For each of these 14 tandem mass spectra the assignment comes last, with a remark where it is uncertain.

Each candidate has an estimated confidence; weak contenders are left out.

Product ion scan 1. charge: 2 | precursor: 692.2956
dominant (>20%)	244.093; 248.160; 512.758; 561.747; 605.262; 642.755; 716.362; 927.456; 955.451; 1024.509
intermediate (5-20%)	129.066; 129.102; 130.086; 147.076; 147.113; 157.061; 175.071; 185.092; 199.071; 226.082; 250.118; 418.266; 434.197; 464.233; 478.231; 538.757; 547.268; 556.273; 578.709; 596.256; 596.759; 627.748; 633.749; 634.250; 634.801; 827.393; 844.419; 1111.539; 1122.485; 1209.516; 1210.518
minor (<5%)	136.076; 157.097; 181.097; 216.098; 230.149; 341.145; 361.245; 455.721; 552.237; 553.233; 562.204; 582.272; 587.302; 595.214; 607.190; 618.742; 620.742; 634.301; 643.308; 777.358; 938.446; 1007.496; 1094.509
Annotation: -
Peptide: unassigned

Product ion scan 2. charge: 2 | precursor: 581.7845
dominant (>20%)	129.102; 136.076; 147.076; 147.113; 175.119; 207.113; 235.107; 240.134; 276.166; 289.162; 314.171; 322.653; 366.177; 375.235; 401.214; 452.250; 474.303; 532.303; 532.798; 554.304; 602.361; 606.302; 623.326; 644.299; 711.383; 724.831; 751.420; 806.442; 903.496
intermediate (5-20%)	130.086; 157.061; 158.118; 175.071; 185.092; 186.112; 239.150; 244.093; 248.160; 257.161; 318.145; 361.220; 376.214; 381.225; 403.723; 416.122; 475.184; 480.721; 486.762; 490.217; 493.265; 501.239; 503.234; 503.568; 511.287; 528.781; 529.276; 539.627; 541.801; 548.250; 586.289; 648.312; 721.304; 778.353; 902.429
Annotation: -
Peptide: no confident match

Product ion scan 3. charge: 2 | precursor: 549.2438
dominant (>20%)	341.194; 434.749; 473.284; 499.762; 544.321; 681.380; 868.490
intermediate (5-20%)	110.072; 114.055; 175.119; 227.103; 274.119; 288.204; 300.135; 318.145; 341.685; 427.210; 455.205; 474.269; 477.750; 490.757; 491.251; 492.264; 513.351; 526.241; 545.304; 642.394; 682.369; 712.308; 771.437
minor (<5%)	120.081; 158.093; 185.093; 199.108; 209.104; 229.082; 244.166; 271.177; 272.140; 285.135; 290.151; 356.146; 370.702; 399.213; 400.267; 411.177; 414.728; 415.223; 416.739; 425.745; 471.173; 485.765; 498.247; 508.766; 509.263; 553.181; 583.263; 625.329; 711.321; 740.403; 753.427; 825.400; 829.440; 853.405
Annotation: {"y1 +R": 175.12, "y2 +L": 288.20, "y4 +GQ[Deamidated]": 474.27, "y5 +A": 545.30, "y6 +H": 682.37, "y6++": 341.69, "y7 +F": 829.44, "y7++": 415.22, "b4": 553.18, "y1-NH3": 158.09, "y2-NH3": 271.18, "b3-H3PO4": 318.15, "b4-H3PO4": 455.21, "b5-H3PO4": 526.24, "b6-H3PO4": 583.26, "b7-H3PO4": 712.31, "b8-H3PO4": 825.40, "immonium H": 110.07, "immonium F": 120.08}
Peptide: S[Phospho]TFHAGQ[Deamidated]LR [moderate, 65%] or ST[Phospho]FHAGQ[Deamidated]LR [very low, 35%]

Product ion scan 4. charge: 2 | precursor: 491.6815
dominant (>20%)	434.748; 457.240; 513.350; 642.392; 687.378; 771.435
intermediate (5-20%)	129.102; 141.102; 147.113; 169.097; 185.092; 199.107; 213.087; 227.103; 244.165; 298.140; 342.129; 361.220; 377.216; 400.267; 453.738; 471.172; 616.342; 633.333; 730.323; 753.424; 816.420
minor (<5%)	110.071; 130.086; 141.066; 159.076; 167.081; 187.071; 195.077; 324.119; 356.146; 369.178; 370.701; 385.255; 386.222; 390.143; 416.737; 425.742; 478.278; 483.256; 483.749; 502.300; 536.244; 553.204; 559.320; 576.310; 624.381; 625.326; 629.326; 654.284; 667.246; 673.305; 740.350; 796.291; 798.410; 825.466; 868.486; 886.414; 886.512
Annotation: -
Peptide: unknown

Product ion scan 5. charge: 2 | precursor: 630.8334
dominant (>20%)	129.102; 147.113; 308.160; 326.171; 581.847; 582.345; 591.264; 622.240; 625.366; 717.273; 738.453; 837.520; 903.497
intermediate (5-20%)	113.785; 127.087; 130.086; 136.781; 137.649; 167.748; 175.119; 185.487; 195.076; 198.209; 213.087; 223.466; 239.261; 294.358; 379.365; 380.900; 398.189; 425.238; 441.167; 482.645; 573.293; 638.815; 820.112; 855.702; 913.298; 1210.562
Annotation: {"y1 +K": 147.11, "y5": 625.37, "y6 +L": 738.45, "y7 +V": 837.52, "y1-H2O": 129.10, "y1-NH3": 130.09, "b2-H3PO4": 213.09, "b3-H3PO4": 326.17, "b4-H3PO4": 425.24, "b8-H3PO4": 903.50, "parent-H3PO4++": 581.85, "parent-H3PO4++ M+1": 582.35}
Peptide: [Acetyl]-S[Phospho]TLVLHDLLK [low, 55%] or [Acetyl]-ST[Phospho]LVLHDLLK [low, 45%]

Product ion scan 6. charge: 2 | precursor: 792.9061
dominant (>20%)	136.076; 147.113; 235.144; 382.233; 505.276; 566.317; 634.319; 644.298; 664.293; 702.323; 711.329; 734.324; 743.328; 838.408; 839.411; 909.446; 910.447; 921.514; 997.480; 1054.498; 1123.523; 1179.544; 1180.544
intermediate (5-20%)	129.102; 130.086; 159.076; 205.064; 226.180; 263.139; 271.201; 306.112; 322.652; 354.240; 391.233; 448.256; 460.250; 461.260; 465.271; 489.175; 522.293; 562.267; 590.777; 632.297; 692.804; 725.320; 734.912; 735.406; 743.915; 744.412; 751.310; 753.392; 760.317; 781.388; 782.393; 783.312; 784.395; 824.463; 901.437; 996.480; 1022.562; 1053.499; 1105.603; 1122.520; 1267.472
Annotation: -
Peptide: no confident match

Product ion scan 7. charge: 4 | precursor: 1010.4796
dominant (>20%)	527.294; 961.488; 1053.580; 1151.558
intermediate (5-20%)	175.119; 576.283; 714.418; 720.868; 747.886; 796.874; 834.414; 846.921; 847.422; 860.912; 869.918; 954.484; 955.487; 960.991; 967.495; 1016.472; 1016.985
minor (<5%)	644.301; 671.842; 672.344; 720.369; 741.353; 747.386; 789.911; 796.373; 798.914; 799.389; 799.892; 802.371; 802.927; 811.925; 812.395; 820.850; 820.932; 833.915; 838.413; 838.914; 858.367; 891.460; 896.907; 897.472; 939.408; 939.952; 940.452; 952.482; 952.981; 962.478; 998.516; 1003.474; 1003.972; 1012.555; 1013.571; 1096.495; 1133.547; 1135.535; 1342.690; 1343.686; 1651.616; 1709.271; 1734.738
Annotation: -
Peptide: no peptide assigned

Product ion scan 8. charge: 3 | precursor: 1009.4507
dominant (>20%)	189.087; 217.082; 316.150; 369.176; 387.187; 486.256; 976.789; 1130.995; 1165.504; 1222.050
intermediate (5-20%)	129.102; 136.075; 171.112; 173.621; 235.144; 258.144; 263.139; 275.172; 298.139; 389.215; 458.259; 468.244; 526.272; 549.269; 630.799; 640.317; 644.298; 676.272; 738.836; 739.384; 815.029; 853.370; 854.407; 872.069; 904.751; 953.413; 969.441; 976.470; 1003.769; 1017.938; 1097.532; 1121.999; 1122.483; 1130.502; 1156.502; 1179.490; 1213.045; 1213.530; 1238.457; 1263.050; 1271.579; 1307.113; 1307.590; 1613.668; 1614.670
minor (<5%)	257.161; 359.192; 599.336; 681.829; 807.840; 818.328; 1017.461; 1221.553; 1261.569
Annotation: {"y2 +QK": 275.17, "y3 +N": 389.22, "y4 +H": 526.27, "y5 +N": 640.32, "y6 +V": 739.38, "y7 +D": 854.41, "y8 +D": 969.44, "y9 +K": 1097.53, "y9++": 549.27, "y10++ +Y": 630.80, "y12++ +DT": 738.84, "y17++": 1017.94, "y19++ +PE": 1131.00, "b2 +SE": 217.08, "b3 +V": 316.15, "b4 +A": 387.19, "b5 +V": 486.26, "b6 +L": 599.34, "y1-H2O": 129.10, "y2-H2O": 257.16, "y2-NH3": 258.14, "y19-H2O++": 1122.00, "y19-NH3++": 1122.48, "y20-H3PO4++": 1165.50, "y21-H3PO4++": 1222.05, "y22-H3PO4++": 1271.58, "y23-H3PO4++": 1307.11, "b3-H2O": 298.14, "b4-H2O": 369.18, "b5-H2O": 468.24, "a2": 189.09, "a4": 359.19, "a5": 458.26, "parent-H3PO4+++": 976.79, "parent-NH3+++": 1003.77, "internal VA": 171.11, "immonium Y": 136.08}
Peptide: SEVAVLS[Phospho]PEKAEN[Deamidated]DDTYKDDVNHNQK [low, 55%] or SEVAVLS[Phospho]PEKAENDDTYKDDVNHNQK picked at isotope +1 [very low, 30%]

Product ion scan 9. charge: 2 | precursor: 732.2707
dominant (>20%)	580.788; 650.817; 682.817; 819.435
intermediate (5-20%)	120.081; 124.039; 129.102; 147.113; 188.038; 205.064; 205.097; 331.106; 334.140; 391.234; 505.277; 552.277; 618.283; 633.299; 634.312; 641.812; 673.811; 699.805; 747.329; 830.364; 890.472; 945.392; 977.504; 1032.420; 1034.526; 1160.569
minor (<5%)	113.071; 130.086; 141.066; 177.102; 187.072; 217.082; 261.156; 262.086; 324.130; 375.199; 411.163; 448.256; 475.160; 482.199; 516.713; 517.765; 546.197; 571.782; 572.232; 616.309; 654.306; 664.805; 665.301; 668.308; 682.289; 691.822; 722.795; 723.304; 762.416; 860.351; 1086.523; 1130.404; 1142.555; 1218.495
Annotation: {"y1 +K": 147.11, "y2 +N": 261.16, "y3 +N": 375.20, "y5 +NQ[Deamidated]": 618.28, "y6 +E": 747.33, "y9 +SDT[Phospho]": 1130.40, "b2 +FG": 205.10, "b3 +E": 334.14, "y1-H2O": 129.10, "y1-NH3": 130.09, "y7-H3PO4": 830.36, "y8-H3PO4": 945.39, "y9-H3PO4": 1032.42, "y9-H3PO4++": 516.71, "y11-H3PO4": 1218.50, "a2": 177.10, "immonium F": 120.08}
Peptide: FGESDT[Phospho]ENQ[Deamidated]NNK [moderate, 70%] or FGESDT[Phospho]EN[Deamidated]QNNK [very low, 20%] or FGES[Phospho]DTEN[Deamidated]QNNK [very low, 5%]

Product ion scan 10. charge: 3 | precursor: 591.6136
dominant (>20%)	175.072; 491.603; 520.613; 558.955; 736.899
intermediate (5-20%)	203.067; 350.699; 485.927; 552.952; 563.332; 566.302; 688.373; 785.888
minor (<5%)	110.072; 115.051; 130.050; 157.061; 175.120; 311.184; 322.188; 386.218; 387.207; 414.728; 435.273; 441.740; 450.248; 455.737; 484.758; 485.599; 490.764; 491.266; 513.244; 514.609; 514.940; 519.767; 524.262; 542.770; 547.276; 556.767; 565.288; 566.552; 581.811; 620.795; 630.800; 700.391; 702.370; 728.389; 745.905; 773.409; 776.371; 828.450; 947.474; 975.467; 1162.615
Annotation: -
Peptide: no peptide assigned

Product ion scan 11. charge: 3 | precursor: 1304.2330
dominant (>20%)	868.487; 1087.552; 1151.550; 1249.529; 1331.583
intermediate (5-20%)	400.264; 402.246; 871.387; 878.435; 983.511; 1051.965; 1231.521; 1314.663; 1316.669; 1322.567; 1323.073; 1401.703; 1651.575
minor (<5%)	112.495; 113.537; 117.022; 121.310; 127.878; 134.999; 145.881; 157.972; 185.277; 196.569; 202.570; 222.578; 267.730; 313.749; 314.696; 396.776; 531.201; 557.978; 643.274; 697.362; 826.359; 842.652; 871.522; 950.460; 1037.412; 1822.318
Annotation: -
Peptide: no reliable match

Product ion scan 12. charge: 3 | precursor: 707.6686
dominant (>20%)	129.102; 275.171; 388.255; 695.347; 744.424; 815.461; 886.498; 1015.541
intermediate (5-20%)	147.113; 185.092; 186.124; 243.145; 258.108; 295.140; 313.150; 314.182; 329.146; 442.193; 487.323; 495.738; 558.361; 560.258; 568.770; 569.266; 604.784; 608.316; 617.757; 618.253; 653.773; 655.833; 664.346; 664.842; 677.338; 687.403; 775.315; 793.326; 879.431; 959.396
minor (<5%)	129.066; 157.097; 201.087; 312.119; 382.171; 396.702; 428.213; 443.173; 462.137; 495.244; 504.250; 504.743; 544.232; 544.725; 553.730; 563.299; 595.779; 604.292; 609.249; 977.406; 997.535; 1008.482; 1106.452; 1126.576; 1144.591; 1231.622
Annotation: {"y1 +K": 147.11, "y3 +GA": 275.17, "y4 +L": 388.26, "y5 +V": 487.32, "y6 +A": 558.36, "y7 +E": 687.40, "y8 +G": 744.42, "y9 +A": 815.46, "y10 +A": 886.50, "y11 +E": 1015.54, "y12 +Q[Deamidated]": 1144.59, "y13 +S": 1231.62, "y14++ +P": 664.84, "b2 +AG": 129.07, "b4 +GK": 314.18, "b8": 793.33, "b10 +PS": 977.41, "b11 +Q[Deamidated]": 1106.45, "b11++": 553.73, "b12++ +E": 618.25, "b13++ +A": 653.77, "y1-H2O": 129.10, "y11-H2O": 997.54, "y12-H2O": 1126.58, "y14-H2O++": 655.83, "b7-H3PO4": 608.32, "b8-H3PO4": 695.35, "b8-H2O": 775.32, "b9-H3PO4++": 396.70, "b10-H3PO4": 879.43, "b10-H2O": 959.40, "b11-H3PO4": 1008.48, "b11-H3PO4++": 504.74, "b11-H2O++": 544.73, "b12-H3PO4++": 569.27, "b12-H2O++": 609.25, "b13-H3PO4++": 604.78, "internal SP-CO": 157.10, "internal SP": 185.09, "internal GK": 186.12, "internal EA": 201.09, "internal GGK": 243.15, "internal AGE": 258.11, "internal QSP-H2O": 295.14, "internal QSP": 313.15, "internal EAAG": 329.15, "internal PSQ[Deamidated]E": 443.17}
Peptide: AGGKPS[Phospho]QSPSQ[Deamidated]EAAGEAVLGAK [moderate, 75%] or AGGKPSQS[Phospho]PSQ[Deamidated]EAAGEAVLGAK [very low, 25%]

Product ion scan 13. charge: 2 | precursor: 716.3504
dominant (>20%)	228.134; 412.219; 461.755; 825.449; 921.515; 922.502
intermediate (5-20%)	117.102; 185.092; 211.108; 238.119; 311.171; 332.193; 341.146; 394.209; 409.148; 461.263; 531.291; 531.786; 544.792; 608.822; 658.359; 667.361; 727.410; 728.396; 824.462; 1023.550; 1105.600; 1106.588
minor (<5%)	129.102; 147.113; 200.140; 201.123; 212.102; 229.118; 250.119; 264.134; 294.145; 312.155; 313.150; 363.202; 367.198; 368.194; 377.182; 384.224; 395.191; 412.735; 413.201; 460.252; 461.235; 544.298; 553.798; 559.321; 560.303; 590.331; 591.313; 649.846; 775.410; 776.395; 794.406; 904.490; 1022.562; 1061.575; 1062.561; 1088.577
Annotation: {"y1 +K": 147.11, "y3 +GQ": 332.19, "y4 +Q[Deamidated]": 461.24, "y5 +V": 560.30, "y7 +PA": 728.40, "y8 +P": 825.45, "y9 +P": 922.50, "y9++": 461.76, "y10 +T": 1023.55, "b2 +VQ": 228.13, "b3 +T[Phospho]": 409.15, "y1-H2O": 129.10, "y11-H3PO4": 1106.59, "y11-H3PO4++": 553.80, "b2-NH3": 211.11, "b3-H3PO4": 311.17, "b4-H3PO4": 412.22, "a2": 200.14, "parent-H3PO4++": 667.36, "internal VQ[Deamidated]-CO": 201.12, "internal VQ[Deamidated]": 229.12, "internal PPPA": 363.20, "internal PPPAVQ[Deamidated]": 591.31}
Peptide: VQT[Phospho]TPPPAVQ[Deamidated]GQK [high, 95%]
Modified residues: phosphorylation on T3 and deamidation on Q10; Mass error: +3.9 ppm; Order taken from the database: V1-Q2, P7-A8, G11-Q12

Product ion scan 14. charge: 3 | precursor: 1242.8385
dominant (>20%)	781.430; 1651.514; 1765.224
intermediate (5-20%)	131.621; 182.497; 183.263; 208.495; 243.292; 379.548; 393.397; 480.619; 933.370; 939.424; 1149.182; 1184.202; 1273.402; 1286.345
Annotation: -
Peptide: no reliable match

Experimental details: Synthetic phosphopeptide library pools acquired with HCD fragmentation and Orbitrap detection on an Orbitrap Fusion; searched with TPP, MaxQuant, Mascot/ptmRS and PEAKS with decoy amino acid phosphorylation. The peptides are synthetic standards.